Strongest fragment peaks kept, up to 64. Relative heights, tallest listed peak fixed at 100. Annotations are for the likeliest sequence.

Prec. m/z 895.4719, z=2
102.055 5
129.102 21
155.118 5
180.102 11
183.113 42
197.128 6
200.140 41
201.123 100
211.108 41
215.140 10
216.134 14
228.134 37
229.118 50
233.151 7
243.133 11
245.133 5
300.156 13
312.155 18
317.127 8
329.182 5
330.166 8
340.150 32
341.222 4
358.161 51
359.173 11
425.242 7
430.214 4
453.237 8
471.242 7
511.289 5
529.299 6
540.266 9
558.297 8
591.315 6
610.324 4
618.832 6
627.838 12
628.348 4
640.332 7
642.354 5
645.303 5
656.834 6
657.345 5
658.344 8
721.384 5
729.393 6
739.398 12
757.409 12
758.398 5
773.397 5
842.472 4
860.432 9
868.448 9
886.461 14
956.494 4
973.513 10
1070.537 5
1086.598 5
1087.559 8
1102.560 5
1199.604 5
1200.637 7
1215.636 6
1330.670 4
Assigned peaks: 233.15 -> y2, 591.32 -> y5, 229.12 -> b2, 358.16 -> b3, 471.24 -> b4, 757.41 -> b7, 886.46 -> b8, 1199.60 -> b11, 1330.67 -> b12, 215.14 -> y2-H2O, 329.18 -> y3-H2O, 758.40 -> y7-H2O, 1087.56 -> y10-NH3, 1215.64 -> y11-NH3, 211.11 -> b2-H2O, 340.15 -> b3-H2O, 453.24 -> b4-H2O, 540.27 -> b5-H2O, 739.40 -> b7-H2O, 868.45 -> b8-H2O, 656.83 -> b12-H2O++, 102.06 -> a1, 201.12 -> a2, 330.17 -> a3, 200.14 -> KA internal, 216.13 -> SK internal, 228.13 -> LN internal, 243.13 -> EL internal, 245.13 -> ML internal, 317.13 -> NAM internal, 359.17 -> MLN internal, 430.21 -> NAML internal
Candidate sequences:
1. EVELSKAEKNAMLNIT (prob. 99%)
PTMs: none | Formula: C76H132N20O27S | Explained intensity: 67% | Bond coverage: 8 of 15 | Order not fixed by the main ion series: E1-V2, S5-A7, K9-A11, L13-N14, I15-T16

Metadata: Conditions of this sample: run type: standard. Tandem mass spectra were obtained by HCD. Origin: chemical peptide synthesis.